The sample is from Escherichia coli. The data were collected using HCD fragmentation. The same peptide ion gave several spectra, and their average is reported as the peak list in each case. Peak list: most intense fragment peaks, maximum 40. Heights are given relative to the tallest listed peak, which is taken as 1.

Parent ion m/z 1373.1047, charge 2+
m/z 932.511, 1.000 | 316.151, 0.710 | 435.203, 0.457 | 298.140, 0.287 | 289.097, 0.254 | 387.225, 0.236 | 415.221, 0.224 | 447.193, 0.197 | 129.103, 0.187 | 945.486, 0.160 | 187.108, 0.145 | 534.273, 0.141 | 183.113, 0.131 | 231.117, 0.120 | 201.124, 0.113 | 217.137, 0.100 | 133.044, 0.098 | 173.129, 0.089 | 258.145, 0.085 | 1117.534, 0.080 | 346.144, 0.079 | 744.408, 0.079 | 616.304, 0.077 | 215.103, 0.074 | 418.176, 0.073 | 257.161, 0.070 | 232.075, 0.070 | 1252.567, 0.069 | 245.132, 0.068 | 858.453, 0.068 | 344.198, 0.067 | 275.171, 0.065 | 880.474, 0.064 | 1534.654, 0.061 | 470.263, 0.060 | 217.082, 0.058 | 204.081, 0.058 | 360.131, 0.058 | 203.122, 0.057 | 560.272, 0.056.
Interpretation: VTDVMICAGASGVSSCM[Oxidation]GDSGGPLVC[Carbamidomethyl]QK - moderate, 70% / VTDVM[Oxidation]ICAGASGVSSCMGDSGGPLVC[Carbamidomethyl]QK - very low, 20%
These differ only in where the modification sits.
Matched peaks under the best match: 316.151 -> b3, 435.203 -> y3, 298.140 -> b3-H2O, 289.097 -> internal C[Carbamidomethyl]Q, 387.225 -> a4, 415.221 -> b4, 447.193 -> internal TDVM, 129.103 -> y1-H2O, 945.486 -> y9, 187.108 -> internal VS, 534.273 -> y4, 183.113 -> b2-H2O, 231.117 -> internal VM, 201.124 -> b2, 217.137 -> internal MI-CO, 133.044 -> imm(C(cam)), 173.129 -> a2, 258.145 -> y2-NH3, 1117.534 -> y11, 346.144 -> internal DVM, 744.408 -> y6, 215.103 -> internal DV, 418.176 -> y3-NH3, 257.161 -> y2-H2O, 232.075 -> internal CAG, 245.132 -> internal MI, 858.453 -> y8, 344.198 -> internal VMI, 275.171 -> y2, 217.082 -> internal TD, 203.122 -> internal VM-CO